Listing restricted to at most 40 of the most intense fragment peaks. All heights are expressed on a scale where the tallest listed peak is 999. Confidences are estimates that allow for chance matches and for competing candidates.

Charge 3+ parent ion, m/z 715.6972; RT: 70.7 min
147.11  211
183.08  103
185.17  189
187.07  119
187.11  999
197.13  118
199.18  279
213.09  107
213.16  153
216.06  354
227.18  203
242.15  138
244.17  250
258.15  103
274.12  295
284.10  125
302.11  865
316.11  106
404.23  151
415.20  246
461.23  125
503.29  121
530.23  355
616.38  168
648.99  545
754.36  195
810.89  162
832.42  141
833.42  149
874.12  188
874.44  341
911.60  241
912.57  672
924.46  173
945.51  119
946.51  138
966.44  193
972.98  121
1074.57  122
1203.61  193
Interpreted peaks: y1 = 147.11; y2 = 244.17; y13^2 = 754.36; y14^2 = 810.89; y17^2 = 924.46; y18^2 = 972.98; y18^3 = 648.99; b16^2 = 832.42
Matches:
1. LSPGGLLADTWTHQEGTHPK (prob. 90%)
Elemental formula: C95H145N27O30
Calculated mass: 2144.0651 Da
Error: +2.2 ppm
Matched intensity: 19%
Backbone bonds with an ion: 7 of 19
Order taken from the database: L1-S2, G4-L6, A8-G16, T17-H18

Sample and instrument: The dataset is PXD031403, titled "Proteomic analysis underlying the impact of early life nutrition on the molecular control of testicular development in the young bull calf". The sample originates from Bos taurus. Experimental condition: material: testes parenchyma. Proteins were subjected to digestion with trypsin. How were the spectra acquired? On Q Exactive, using HCD.